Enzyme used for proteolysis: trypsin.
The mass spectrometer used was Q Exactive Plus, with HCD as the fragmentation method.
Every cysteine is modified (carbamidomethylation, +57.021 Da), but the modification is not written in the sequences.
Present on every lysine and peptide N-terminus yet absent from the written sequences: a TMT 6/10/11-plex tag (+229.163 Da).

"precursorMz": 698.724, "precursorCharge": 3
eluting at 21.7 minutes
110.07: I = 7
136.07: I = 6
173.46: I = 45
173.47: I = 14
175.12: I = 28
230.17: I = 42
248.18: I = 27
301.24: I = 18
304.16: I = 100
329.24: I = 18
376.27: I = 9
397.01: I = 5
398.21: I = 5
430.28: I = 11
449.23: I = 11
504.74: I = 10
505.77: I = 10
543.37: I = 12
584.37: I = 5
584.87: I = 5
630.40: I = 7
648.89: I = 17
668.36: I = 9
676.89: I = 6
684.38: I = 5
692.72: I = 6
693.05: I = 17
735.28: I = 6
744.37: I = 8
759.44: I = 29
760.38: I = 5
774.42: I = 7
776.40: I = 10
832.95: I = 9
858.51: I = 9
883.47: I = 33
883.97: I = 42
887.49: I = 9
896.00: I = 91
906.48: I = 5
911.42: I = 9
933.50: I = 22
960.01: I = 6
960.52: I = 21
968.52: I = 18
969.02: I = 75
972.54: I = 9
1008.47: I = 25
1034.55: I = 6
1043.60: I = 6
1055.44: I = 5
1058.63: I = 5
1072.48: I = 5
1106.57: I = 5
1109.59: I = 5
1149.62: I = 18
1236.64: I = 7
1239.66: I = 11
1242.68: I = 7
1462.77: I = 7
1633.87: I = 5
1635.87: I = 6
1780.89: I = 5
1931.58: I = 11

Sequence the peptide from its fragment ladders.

With a charge of 3+, the precursor at m/z 698.724 amounts to 2093.150 Da as a neutral molecule.

y series, C-terminal residue first, counted from water plus a proton (19.018):
y1 175.12: +156.10 = R
y2 304.16: +129.04 = E
y ion 1236.64: +932.48 = a stretch that the mass alone does not identify
Subtract the last y ion from the whole peptide (MH+): 857.52 = a stretch that the mass alone does not identify

b ladder, read from the N-terminal end, beginning with a proton (1.007):
b1 329.24: +328.23 = V with the terminal +229.16
b2 430.28: +101.04 = T
b3 543.37: +113.09 = L/I
b4 630.40: +87.03 = S
b5 759.44: +129.04 = E
b6 858.51: +99.07 = V
b7 972.54: +114.03 = N
b8 1043.60: +71.06 = A

The complement of y 304.16 lies 747.40 from b 1043.60: a stretch that the mass alone does not identify

What the steps support is VTLSEVNA[747.40]ER; they leave the rest open. Leu and Ile weigh the same, so both are written L.

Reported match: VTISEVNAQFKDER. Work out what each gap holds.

747.40 = QFK(tmt)D (calculated 747.412)
Total: 2093.152 Da calculated, 2093.150 Da from the precursor.

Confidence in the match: confident, 99%
Peak assignments: 175.12 y1, 230.17 tag ion, 301.24 a1, 304.16 y2, 329.24 b1, 430.28 b2, 543.37 b3, 630.40 b4, 668.36 y9²⁺, 692.72 prec-H2O³⁺, 693.05 prec-NH3³⁺, 759.44 b5, 776.40 y11²⁺, 832.95 y12²⁺, 858.51 b6, 883.47 y13²⁺, 883.97 y13²⁺ 13C, 887.49 b12-NH3²⁺, 896.00 b12²⁺, 906.48 y5-NH3, 960.52 b13²⁺, 972.54 b7, 1034.55 y6-NH3, 1043.60 b8, 1236.64 y8